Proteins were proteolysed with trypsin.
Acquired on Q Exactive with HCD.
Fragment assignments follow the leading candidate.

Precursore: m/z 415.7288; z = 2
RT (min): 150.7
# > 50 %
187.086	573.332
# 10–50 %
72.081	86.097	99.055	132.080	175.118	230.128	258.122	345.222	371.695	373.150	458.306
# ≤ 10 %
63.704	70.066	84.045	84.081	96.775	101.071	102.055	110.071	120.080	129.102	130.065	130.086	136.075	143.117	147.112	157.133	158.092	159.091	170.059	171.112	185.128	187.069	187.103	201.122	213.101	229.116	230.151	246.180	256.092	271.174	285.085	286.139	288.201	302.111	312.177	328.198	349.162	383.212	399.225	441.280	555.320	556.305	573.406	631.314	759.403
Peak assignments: 175.118: y1+ +R, 288.201: y2+ +I, 345.222: y3+ +G, 458.306: y4+ +L, 573.332: y5+ +D, 759.403: y6+ +W, 258.122: b2+ +AW, 373.150: b3+ +D, 158.092: y1-NH3+, 271.174: y2-NH3+, 328.198: y3-NH3+, 441.280: y4-NH3+, 555.320: y5-H2O+, 556.305: y5-NH3+, 371.695: y6-NH3++, 230.128: a2+, 143.117: LG-CO internal, 171.112: LG internal, 201.122: DL-CO internal, 229.116: DL internal, 286.139: DLG internal, 302.111: WD internal, 86.097: Imm-L/I, 159.091: Imm-W
Sequences that fit:
1. AWDLGIR 99%
Modifications: none
Chemical formula: C38H59N11O10
Explained intensity: 61%
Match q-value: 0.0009
Order not shown by the fragments: none